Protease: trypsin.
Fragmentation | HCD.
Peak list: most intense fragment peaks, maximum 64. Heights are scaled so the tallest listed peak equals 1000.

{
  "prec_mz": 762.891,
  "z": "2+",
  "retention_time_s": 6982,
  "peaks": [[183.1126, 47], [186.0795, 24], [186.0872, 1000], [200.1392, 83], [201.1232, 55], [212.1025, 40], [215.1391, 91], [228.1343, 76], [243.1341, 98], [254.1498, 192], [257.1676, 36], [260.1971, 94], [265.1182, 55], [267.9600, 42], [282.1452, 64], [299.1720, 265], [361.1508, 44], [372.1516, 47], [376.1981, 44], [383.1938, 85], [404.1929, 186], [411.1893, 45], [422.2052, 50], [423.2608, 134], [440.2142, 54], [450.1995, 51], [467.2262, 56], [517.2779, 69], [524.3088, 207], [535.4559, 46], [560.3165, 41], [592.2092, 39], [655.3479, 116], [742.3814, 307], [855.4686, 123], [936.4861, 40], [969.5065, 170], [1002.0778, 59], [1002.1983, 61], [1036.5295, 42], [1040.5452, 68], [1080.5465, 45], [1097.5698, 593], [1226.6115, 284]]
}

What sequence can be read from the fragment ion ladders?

Precursor: m/z 762.891; charge: 2+; neutral mass: 1523.767 Da.

y series, C-terminal residue first, counted from water plus a proton (19.018):
y2 260.1971: +241.1793 = a gap consistent with K + L/I
y3 423.2608: +163.0637 = Y
y4 524.3088: +101.0480 = T
y5 655.3479: +131.0391 = M
y6 742.3814: +87.0335 = S
y7 855.4686: +113.0872 = L/I
y8 969.5065: +114.0379 = N
y9 1040.5452: +71.0387 = A
y10 1097.5698: +57.0246 = G
y11 1226.6115: +129.0417 = E
From the last y ion up to MH+: 298.16 = an unassigned stretch

b ions, from the N-terminus, starting at a proton (1.007):
b2 186.0872: +185.0799 = a gap consistent with A + N, or G + Q
b3 299.1720: +113.0848 = L/I

From these steps alone: <185.0799>LEGANLSMTY<241.1793>. Read L as L or I.

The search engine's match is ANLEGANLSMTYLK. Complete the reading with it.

AN accounts for the 185.0799 gap (calc. 185.080).
LK accounts for the 241.1793 gap (calc. 241.179).
The whole peptide comes to 1523.765 Da, against 1523.767 measured.

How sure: 99%
Peak annotations: 183.1126 is int. LS-H2O; 186.0872 is b2; 200.1392 is int. NL-CO; 201.1232 is int. LS; 215.1391 is int. LE-CO; 228.1343 is int. NL; 243.1341 is int. LE; 260.1971 is y2; 265.1182 is int. TY; 282.1452 is b3-NH3; 299.1720 is b3; 372.1516 is int. EGAN; 411.1893 is b4-NH3; 423.2608 is y3; 467.2262 is b5-H2O; 524.3088 is y4; 655.3479 is y5; 742.3814 is y6; 855.4686 is y7; 969.5065 is y8; 1040.5452 is y9; 1080.5465 is y10-NH3; 1097.5698 is y10; 1226.6115 is y11